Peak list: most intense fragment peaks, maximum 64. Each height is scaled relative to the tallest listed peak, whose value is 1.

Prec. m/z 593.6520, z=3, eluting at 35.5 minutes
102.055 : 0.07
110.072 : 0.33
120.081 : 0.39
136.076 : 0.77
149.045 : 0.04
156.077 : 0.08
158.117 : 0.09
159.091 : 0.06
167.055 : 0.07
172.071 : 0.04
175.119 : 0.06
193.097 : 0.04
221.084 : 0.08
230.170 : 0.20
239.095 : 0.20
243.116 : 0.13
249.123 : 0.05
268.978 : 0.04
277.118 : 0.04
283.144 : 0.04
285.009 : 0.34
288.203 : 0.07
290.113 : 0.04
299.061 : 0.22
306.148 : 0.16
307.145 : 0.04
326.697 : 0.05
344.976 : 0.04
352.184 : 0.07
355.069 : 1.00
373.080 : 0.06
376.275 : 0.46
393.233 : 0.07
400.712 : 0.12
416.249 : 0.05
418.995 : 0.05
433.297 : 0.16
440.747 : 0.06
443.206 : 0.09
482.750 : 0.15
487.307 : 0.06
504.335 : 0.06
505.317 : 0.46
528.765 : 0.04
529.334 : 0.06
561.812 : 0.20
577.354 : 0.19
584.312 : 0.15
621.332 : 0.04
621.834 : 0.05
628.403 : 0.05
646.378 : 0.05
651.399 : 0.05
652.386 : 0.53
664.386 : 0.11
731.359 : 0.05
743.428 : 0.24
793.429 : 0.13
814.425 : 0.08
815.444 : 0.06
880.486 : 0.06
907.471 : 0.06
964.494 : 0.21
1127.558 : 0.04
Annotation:
m/z 102.055: imm(E)
m/z 120.081: imm(F)
m/z 136.076: imm(Y)
m/z 230.170: cleaved tag
m/z 326.697: y3++
m/z 376.275: y1+
m/z 393.233: b1+
m/z 487.307: y2-H2O+
m/z 505.317: y2+
m/z 577.354: b3+
m/z 646.378: b4-H2O+
m/z 652.386: y3+
m/z 664.386: b4+
m/z 793.429: b5+
m/z 815.444: y4+
m/z 907.471: b6+
m/z 964.494: b7+
m/z 1127.558: b8+
Leading candidate: (tmt)-YIASENGYFEK(tmt) 99%
Modified residues: a TMT 6/10/11-plex tag on the N-terminus and a TMT 6/10/11-plex tag on K11
Molecular formula: C77[13C]8H125N15[15N]2O24
Monoisotopic mass: 1777.9292 Da
Precursor error: +2.8 ppm
Bond coverage: 9 of 10
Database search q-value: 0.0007
Observed mass: 1777.934 Da
Order not fixed by the main ion series: I2-A3

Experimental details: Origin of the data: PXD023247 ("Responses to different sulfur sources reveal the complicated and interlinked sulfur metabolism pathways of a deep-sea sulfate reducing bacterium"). Sampled organism(s): Oceanidesulfovibrio marinus. Experimental condition: run type: fraction series; strain: CS1; material: cells. The digesting enzyme was trypsin. Mass spectrometer: Q Exactive Plus. Fragmentation method: HCD.